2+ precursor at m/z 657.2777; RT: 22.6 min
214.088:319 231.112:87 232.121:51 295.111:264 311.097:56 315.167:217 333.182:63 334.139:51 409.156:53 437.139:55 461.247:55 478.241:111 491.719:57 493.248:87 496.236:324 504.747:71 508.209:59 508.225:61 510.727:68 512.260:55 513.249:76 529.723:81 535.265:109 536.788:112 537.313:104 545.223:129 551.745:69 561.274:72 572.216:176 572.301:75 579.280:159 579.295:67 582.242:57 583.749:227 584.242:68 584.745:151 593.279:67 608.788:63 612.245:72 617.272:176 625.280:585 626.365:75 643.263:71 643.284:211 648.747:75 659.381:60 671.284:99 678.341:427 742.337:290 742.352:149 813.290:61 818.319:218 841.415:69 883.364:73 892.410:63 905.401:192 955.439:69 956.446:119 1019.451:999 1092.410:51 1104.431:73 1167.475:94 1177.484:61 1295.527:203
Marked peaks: 333.182 (y3 +EGK), 496.236 (y4 +Y), 643.284 (y5 +M[Oxidation]), 742.337 (y6 +V), 905.401 (y7 +Y), 1019.451 (y8 +N), 583.749 (y9^2+ +M[Oxidation]), 295.111 (b2 +FM[Oxidation]), 409.156 (b3 +N), 572.216 (b4 +Y), 671.284 (b5 +V), 818.319 (b6 +M[Oxidation]), 315.167 (y3-H2O), 579.280 (y5-CH4SO), 678.341 (y6-CH4SO), 551.745 (y9-CH4SO^2+), 231.112 (b2-CH4SO), 1092.410 (b8-H2O), 625.280 (parent-CH4SO^2+)
Matches: {"FM[Oxidation]NYVM[Oxidation]YEGK": "99%"}
Formula: C59H84N12O18S2 | Precursor mass error: -4.5 ppm | Share of listed intensity explained: 54% | Bond coverage: 7 of 9 | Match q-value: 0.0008 | Protein: Small ribosomal subunit protein uS7 (rpsG, B8H415) | Position in protein: 26-35 | Precursor neutral mass: 1312.541 Da | Stretches of unproven order: E8-K10

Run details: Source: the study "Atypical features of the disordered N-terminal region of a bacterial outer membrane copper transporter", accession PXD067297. Biological source: Caulobacter vibrioides NA1000. The sample: strain: NA1000; medium: PYE. For digestion, trypsin was used. Analysis was carried out on timsTOF Pro.